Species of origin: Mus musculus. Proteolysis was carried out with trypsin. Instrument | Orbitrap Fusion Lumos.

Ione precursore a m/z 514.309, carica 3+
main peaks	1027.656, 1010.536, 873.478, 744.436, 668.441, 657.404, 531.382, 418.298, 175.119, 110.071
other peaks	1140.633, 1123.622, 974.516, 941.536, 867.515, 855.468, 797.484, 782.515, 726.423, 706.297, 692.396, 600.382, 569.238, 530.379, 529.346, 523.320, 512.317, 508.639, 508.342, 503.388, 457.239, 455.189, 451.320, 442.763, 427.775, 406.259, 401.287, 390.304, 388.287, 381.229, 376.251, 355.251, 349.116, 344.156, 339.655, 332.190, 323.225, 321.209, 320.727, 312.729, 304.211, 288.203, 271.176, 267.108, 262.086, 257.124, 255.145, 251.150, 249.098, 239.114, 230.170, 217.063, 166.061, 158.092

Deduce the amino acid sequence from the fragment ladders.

With m/z 514.309 and charge 3+, the precursor has a neutral mass of 1539.905 Da.

With water plus a proton (19.018) as the starting point, the y ladder from the C-terminus reads:
y1 175.119: +156.101 = R
y2 288.203: +113.084 = L/I
y3 401.287: +113.084 = L/I
y4 529.346: +128.059 = Q
y5 600.382: +71.036 = A
y6 657.404: +57.022 = G
y7 744.436: +87.032 = S
y8 873.478: +129.042 = E
y9 1010.536: +137.058 = H
y10 1123.622: +113.086 = L/I
Remainder from the last y ion to MH+: 417.29 = L/I with the terminal +304.21

b series, read from the N-terminus, starting from a proton (1.007):
b1 418.298: +417.291 = L/I with the terminal +304.21
b2 531.382: +113.084 = L/I
b3 668.441: +137.059 = H
b4 797.484: +129.043 = E
b6 941.536: +144.052 = a mass that would fit G + S
b8 1140.633: +199.097 = a mass that would fit A + Q
The whole peptide (MH+ - H2O) lies 382.27 above the last b ion, matching an open gap

The spectrum matches (+304.21)-IIHESGAQILR, whose calculated mass is 1539.906 Da. The ladders do not distinguish L from I.

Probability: 99%
Assigned peaks:
110.071  immonium H
158.092  y1-NH3
175.119  y1
239.114  int HE-CO
249.098  int HE-H2O
251.150  int IH
257.124  int GAQ
267.108  int HE
271.176  y2-NH3
288.203  y2
344.156  int SGAQ
390.304  a1
401.287  y3
418.298  b1
442.763  b5++
503.388  a2
512.317  y4-NH3
529.346  y4
531.382  b2
600.382  y5
657.404  y6
668.441  b3
726.423  y7-H2O
744.436  y7
797.484  b4
855.468  y8-H2O
873.478  y8
941.536  b6
1010.536  y9
1123.622  y10
1140.633  b8